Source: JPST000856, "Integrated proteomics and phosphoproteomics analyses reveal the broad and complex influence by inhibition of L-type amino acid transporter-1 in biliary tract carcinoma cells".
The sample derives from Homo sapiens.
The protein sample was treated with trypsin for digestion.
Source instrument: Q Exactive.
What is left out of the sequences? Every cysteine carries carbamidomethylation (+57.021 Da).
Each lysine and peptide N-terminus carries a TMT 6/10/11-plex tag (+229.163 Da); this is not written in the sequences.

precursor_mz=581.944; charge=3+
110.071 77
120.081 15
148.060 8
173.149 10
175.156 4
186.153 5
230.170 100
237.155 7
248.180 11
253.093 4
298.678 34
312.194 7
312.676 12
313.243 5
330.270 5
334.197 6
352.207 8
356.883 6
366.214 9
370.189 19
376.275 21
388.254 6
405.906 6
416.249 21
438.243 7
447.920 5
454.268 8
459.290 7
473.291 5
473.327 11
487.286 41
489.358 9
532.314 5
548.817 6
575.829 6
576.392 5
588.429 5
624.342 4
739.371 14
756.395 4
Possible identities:
- WAHDKFS(ph)GEE	99%
Modified residues: phosphorylation on S7
Formula: C70[13C]8H113N16[15N]2O25P
Taxon: Homo sapiens
Cleavage: one end was not made by the enzyme
Order taken from the database: F6-E9
Annotation: H immonium = 110.071 | F immonium = 120.081 | y1 = 148.060 | intact tag = 230.170 | int(HD) = 253.093 | b3++ = 312.676 | b4++ = 370.189 | a1 = 388.254 | b1 = 416.249 | a2 = 459.290 | int(DK) = 473.291 | b2 = 487.286 | b5++ = 548.817 | b3 = 624.342 | b4 = 739.371